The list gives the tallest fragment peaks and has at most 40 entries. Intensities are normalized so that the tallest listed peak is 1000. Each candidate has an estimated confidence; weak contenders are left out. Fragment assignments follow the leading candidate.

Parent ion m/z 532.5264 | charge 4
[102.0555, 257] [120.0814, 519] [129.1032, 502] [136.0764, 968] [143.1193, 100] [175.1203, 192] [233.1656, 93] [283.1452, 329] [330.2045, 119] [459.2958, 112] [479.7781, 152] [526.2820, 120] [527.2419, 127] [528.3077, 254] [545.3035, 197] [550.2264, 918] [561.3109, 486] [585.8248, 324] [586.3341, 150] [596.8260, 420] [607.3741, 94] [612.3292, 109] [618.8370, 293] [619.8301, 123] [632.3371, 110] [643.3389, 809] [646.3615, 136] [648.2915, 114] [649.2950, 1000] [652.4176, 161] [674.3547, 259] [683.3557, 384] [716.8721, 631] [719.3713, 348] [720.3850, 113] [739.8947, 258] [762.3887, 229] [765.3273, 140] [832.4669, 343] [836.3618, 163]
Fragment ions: 632.3371 -> y5; 719.3713 -> y6 +S; 832.4669 -> y7 +L; 545.3035 -> y9(2+) +EK; 618.8370 -> y10(2+) +F; 683.3557 -> y11(2+) +E; 739.8947 -> y12(2+) +L; 550.2264 -> b4; 649.2950 -> b5 +V; 762.3887 -> b6 +L; 129.1032 -> y1-H2O; 674.3547 -> y11-H2O(2+); 102.0555 -> imm. E; 120.0814 -> imm. F; 136.0764 -> imm. Y
Candidates, best first: {"RYDDVLEFEKLSAEERK": "very high"}
Molecular formula: C93H147N25O32 | Theoretical neutral mass: 2126.0644 Da | Precursor mass error: +5.7 ppm | Matched intensity: 54% | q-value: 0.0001 | Protein's organism: Acididesulfobacillus acetoxydans | Measured neutral mass: 2126.076 Da

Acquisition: In terms of species, the sample is from Acididesulfobacillus acetoxydans. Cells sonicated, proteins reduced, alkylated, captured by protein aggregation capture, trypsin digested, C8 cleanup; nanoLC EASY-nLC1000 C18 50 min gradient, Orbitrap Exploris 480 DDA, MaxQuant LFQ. Experimental condition: strain: DSM 29876; material: cells; medium: anoxic basal medium with glycerol and yeast extract; time: mid-exponential phase; treatment: sulfate as electron acceptor (20 mM sulfate). Cleavage enzyme: trypsin. Instrument: Orbitrap Exploris 480; fragmentation: HCD.